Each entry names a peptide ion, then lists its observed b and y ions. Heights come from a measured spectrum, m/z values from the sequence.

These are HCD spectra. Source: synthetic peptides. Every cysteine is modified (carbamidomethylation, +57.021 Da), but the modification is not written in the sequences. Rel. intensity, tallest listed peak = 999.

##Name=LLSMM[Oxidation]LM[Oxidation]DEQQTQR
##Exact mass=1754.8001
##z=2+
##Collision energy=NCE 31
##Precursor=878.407
m/z	intensité	attribution
175.119	408	y(1)
227.175	603	b(2)
303.178	320	y(2)
314.207	590	b(3)
404.225	605	y(3)
445.248	76	b(4)
532.284	457	y(4)
582.769	105	y(9)^2
592.283	205	b(5)
656.287	222	y(10)^2
660.342	422	y(5)
721.807	153	y(11)^2
765.323	140	y(12)^2
789.385	569	y(6)
904.412	999	y(7)
1051.447	839	y(8)
1164.531	966	y(9)
1311.567	365	y(10)
1529.639	230	y(12)
END

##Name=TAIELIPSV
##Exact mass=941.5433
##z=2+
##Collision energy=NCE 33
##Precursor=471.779
m/z	intensité	attribution
118.086	310	y(1)
173.092	213	b(2)
205.118	282	y(2)
286.176	122	b(3)
302.171	999	y(3)
415.219	460	b(4)
528.303	179	b(5)
END

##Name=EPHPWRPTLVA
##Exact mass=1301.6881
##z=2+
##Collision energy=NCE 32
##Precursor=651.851
m/z	intensité	attribution
189.123	50	y(2)
227.103	14	b(2)
364.162	152	b(3)
461.214	6	b(4)
470.274	74	y(8)^2
500.308	18	y(5)
538.804	269	y(9)^2
587.330	38	y(10)^2
607.327	19	b(10)^2
656.409	34	y(6)
803.395	6	b(6)
842.488	93	y(7)
939.541	999	y(8)
1076.600	84	y(9)
1114.579	11	b(9)
END